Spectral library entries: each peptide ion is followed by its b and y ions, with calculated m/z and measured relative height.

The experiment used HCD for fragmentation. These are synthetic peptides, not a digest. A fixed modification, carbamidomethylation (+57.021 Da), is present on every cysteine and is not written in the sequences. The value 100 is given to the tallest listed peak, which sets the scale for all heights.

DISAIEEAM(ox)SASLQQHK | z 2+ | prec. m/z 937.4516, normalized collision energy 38
147.113 <13>[y1]  229.118 <100>[b2]  284.172 <40>[y2]  316.150 <40>[b3]
387.187 <53>[b4]  412.230 <23>[y3]  523.258 <12>[y9++]  540.289 <11>[y4]
653.373 <15>[y5]  740.405 <43>[y6]  811.442 <13>[y7]  898.474 <44>[y8]
1045.510 <9>[y9]  1116.547 <9>[y10]

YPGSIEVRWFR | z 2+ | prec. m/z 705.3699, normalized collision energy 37
175.119 <79>[y1]  261.123 <7>[b2]  318.145 <6>[b3]  322.187 <9>[y2]
382.222 <12>[y5++]  405.177 <7>[b4]  508.267 <26>[y3]  518.261 <3>[b5]
546.801 <7>[y8++]  575.312 <7>[y9++]  623.838 <100>[y10++]  763.436 <13>[y5]
892.479 <4>[y6]  902.473 <7>[b8]  1092.595 <4>[y8]  1149.616 <10>[y9]
1246.669 <5>[y10]

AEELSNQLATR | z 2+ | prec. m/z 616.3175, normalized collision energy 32
175.119 <8>[y1]  201.087 <71>[b2]  276.167 <13>[y2]  330.130 <44>[b3]
347.204 <26>[y3]  443.214 <6>[b4]  451.756 <2>[y8++]  460.288 <20>[y4]
530.246 <2>[b5]  588.346 <15>[y5]  702.389 <30>[y6]  789.421 <100>[y7]
902.505 <44>[y8]  1031.548 <37>[y9]

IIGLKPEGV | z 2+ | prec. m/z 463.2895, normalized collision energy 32
118.086 <2>[y1]  175.108 <3>[y2]  227.175 <14>[b2]  284.197 <6>[b3]
304.150 <3>[y3]  401.203 <100>[y4]  406.747 <1>[y8++]  529.298 <20>[y5]
642.382 <3>[y6]  699.404 <74>[y7]  812.488 <17>[y8]

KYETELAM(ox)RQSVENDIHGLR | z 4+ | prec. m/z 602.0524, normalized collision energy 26
241.645 <75>[y4++]  298.187 <100>[y5++]  345.224 <50>[y3]  482.283 <75>[y4]
705.348 <50>[y18+++]  759.702 <75>[y19+++]  905.917 <75>[b15++]